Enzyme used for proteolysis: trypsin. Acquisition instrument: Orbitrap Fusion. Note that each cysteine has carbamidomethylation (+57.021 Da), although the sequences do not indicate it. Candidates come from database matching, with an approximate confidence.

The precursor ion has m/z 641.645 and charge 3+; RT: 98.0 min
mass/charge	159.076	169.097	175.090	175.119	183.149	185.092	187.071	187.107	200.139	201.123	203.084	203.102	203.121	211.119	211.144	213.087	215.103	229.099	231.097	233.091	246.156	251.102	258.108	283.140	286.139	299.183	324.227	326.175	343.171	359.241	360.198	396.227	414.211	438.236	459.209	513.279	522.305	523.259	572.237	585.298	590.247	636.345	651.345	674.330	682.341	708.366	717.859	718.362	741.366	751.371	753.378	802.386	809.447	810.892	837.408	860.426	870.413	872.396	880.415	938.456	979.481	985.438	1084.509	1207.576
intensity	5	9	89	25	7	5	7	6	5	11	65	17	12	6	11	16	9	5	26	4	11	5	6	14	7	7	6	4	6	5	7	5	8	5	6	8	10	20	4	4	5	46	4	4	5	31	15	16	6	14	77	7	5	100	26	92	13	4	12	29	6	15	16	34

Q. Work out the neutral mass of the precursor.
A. The neutral mass is 1921.913 Da, from (m/z − 1.00728) × 3.

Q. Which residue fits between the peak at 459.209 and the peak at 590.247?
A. It works out to 131.038, which fits methionine (M) (residue mass 131.040).

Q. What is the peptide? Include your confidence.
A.
1. TEIDMPANLTEGEYIAR	confident, 99%

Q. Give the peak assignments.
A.
175.119	y1
246.156	y2
359.241	y3
522.305	y4
651.345	y5
326.175	y5++
708.366	y6
837.408	y7
938.456	y8
231.097	b2
459.209	b4
590.247	b5
213.087	b2-H2O
572.237	b5-H2O
203.102	a2
283.140	int. PAN
Apparently also in the isolation window: AMVDAARPMVEDIYNAR, charge 3, m/z 641.31; its peaks: b2 203.084, y3 360.198, y4 523.259, y5 636.345, y6 751.371, y7 880.415, y8 979.481, y10 1207.576